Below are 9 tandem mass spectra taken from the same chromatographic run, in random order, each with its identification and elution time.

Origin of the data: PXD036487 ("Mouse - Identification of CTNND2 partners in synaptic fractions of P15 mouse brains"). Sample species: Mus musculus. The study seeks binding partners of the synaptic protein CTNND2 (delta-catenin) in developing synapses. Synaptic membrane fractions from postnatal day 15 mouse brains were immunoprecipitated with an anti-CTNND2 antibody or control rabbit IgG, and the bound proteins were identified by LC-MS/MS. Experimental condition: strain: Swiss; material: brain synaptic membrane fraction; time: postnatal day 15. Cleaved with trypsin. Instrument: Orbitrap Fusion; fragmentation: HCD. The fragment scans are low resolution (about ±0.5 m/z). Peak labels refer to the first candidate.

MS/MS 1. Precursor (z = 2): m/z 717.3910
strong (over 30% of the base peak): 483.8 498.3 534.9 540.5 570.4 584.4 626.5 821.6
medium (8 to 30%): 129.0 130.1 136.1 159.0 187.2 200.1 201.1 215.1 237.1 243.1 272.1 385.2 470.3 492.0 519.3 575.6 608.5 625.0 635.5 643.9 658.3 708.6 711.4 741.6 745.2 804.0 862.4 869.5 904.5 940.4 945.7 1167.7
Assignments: b2 at 272.1; b3 at 385.2; b4 at 498.3; b5 at 626.5; b7 at 869.5; b10 at 1167.7; b10(2+) at 584.4; b5-H2O at 608.5; a1 at 129.0; a4 at 470.3; precursor-H2O(2+) at 708.6
Interpretation: RDILKENNIAFT
Estimated probability: 99%
Lower-ranked matches: -
Eluted at 48.0 min

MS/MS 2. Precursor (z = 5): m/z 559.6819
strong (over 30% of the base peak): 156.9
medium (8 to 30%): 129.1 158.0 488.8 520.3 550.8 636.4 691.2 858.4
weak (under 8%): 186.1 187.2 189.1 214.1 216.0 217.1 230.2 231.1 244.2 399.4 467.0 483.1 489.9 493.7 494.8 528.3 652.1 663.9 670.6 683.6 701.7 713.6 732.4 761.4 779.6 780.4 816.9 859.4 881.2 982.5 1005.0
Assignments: y7 at 761.4; y8 at 858.4; y14(3+) at 520.3; y16(2+) at 881.2; y18(2+) at 1005.0; b2 at 214.1; b3(2+) at 156.9; b5 at 528.3; y1-H2O at 129.1; a2 at 186.1; y8 iso1 at 859.4
Interpretation: VNVNTEETFSDNKDSKKPSLQTNAK
Estimated probability: 99%
Lower-ranked matches: -
Eluted at 25.2 min

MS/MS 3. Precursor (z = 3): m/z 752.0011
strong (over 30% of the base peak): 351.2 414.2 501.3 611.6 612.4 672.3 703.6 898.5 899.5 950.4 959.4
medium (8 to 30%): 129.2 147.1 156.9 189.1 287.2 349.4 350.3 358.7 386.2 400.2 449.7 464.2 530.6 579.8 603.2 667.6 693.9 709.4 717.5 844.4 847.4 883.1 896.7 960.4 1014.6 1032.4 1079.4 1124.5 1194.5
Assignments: y1 at 147.1; y3 at 351.2; y4 at 464.2; y8 at 950.4; y9 at 1079.4; y10 at 1194.5; b4 at 414.2; b5 at 501.3; b7(2+) at 358.7; b8 at 844.4; b9 at 959.4; b10(2+) at 530.6; a3 at 287.2; b9 iso1 at 960.4
Interpretation: RASVSTNQDTDENDQELGM(ox)K
Estimated probability: 99%
Lower-ranked matches: -
Eluted at 25.3 min

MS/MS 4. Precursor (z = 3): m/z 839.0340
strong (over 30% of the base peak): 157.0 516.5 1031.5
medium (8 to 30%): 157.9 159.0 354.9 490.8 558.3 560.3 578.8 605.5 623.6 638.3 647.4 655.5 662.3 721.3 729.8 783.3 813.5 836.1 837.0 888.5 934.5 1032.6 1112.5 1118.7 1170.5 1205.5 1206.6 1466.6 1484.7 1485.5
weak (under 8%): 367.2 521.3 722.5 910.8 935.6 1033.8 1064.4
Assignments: y5 at 521.3; y9 at 934.5; y10 at 1031.5; y10(2+) at 516.5; y11 at 1118.7; y12 at 1205.5; b5 at 558.3; b6 at 721.3; b7 at 836.1; b9(2+) at 490.8; b11(2+) at 605.5; b14 at 1484.7; y1-H2O at 157.0; b14-H2O at 1466.6; y9 iso1 at 935.6; y10 iso1 at 1032.6
Interpretation: GRSQEYDSGNDTSSPPSTQTSSAR
Estimated probability: 99%
Lower-ranked matches: -
Eluted at 14.7 min

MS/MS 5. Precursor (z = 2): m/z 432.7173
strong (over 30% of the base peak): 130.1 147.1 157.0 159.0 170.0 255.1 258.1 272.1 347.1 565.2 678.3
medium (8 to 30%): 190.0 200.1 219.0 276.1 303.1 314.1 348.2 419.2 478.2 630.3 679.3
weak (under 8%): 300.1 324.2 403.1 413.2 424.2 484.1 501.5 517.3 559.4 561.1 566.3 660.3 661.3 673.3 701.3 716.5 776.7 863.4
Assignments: y1 at 147.1; y2 at 276.1; y3 at 347.1; y4 at 478.2; y5 at 565.2; y6 at 678.3; b2 at 300.1; y2-H2O at 258.1; y6-H2O at 660.3; b6-NH3 at 701.3; a2 at 272.1; y5 iso1 at 566.3; y6 iso1 at 679.3
Interpretation: WLSMAEK
Estimated probability: 99%
Lower-ranked matches: -
Eluted at 34.8 min

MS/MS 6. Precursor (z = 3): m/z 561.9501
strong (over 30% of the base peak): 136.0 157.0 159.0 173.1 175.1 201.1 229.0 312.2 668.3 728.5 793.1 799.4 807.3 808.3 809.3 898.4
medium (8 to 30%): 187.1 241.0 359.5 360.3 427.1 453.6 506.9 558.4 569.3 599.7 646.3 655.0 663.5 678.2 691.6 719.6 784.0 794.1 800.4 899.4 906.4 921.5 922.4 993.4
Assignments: y1 at 175.1; y2 at 312.2; y4 at 569.3; y5 at 668.3; y6 at 799.4; y7 at 898.4; y10(2+) at 599.7; y12(2+) at 728.5; y13(2+) at 793.1; b2 at 229.0; b10(2+) at 558.4; y11-H2O(2+) at 655.0; y13-H2O(2+) at 784.0; a2 at 201.1; y1-H2O or y2(2+) at 157.0; y6 iso1 at 800.4; y7 iso1 at 899.4
Interpretation: VEEEGEIVMVKEHR
Estimated probability: 99%
Lower-ranked matches: -
Eluted at 26.7 min

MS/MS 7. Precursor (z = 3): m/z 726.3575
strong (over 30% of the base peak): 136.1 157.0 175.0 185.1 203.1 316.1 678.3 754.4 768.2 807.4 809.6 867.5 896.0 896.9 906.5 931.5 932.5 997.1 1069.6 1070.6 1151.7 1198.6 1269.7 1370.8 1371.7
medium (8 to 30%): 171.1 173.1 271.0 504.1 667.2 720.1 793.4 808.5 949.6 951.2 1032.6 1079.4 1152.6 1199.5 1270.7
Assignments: y1 at 175.0; y5 at 678.3; y6 at 807.4; y7 at 906.5; y8 at 1069.6; y9 at 1198.6; y10 at 1269.7; y11 at 1370.8; y14(2+) at 867.5; y15(2+) at 896.0; y16(2+) at 931.5; y17(2+) at 997.1; y18(2+) at 1032.6; b2 at 185.1; b3 at 316.1; imm(Y) at 136.1; y6 iso1 at 808.5; y8 iso1 at 1070.6; y9 iso1 at 1199.5; y10 iso1 at 1270.7; y11 iso1 at 1371.7
Interpretation: LAMAGDTFTAEYVEFEVKR
Estimated probability: 99%
Lower-ranked matches: -
Eluted at 76.2 min

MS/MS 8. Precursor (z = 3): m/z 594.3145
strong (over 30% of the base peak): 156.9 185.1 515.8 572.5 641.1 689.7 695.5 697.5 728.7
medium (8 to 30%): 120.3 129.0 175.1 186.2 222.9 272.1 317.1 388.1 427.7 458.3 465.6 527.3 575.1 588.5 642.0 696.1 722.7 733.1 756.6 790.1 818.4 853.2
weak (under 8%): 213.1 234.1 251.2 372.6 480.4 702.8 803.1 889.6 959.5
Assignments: y1 at 175.1; y4 at 458.3; y6(2+) at 372.6; y8 at 959.5; y8(2+) at 480.4; y9(2+) at 515.8; y10(2+) at 572.5; y11(2+) at 641.1; y11(3+) at 427.7; y12(2+) at 697.5; y12(3+) at 465.6; y13(2+) at 733.1; y14(2+) at 790.1; y14(3+) at 527.3; b3 at 317.1; b4 at 388.1; b5(2+) at 251.2; b2-H2O at 185.1; b13-H2O(2+) at 702.8; precursor-H2O(3+) at 588.5
Interpretation: SDNALHLASEREVIAR
Estimated probability: 99%
Lower-ranked matches: -
Eluted at 35.5 min

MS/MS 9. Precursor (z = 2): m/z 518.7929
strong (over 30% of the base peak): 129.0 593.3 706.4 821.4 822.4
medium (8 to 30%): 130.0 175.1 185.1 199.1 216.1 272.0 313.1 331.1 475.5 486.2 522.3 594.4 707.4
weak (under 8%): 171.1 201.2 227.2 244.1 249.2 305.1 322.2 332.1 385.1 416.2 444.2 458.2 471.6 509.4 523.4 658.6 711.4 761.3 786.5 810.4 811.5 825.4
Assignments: y1 at 175.1; y2 at 322.2; y4 at 522.3; y5 at 593.3; y6 at 706.4; y7 at 821.4; y8(2+) at 475.5; b2 at 216.1; b3 at 331.1; b4 at 444.2; y2-NH3 at 305.1; b2-NH3 at 199.1; b3-H2O at 313.1; a4 at 416.2; y4 iso1 at 523.4; y5 iso1 at 594.4; y6 iso1 at 707.4; y7 iso1 at 822.4
Interpretation: SKDIASLFR
Estimated probability: 99%
Lower-ranked matches: -
Eluted at 41.9 min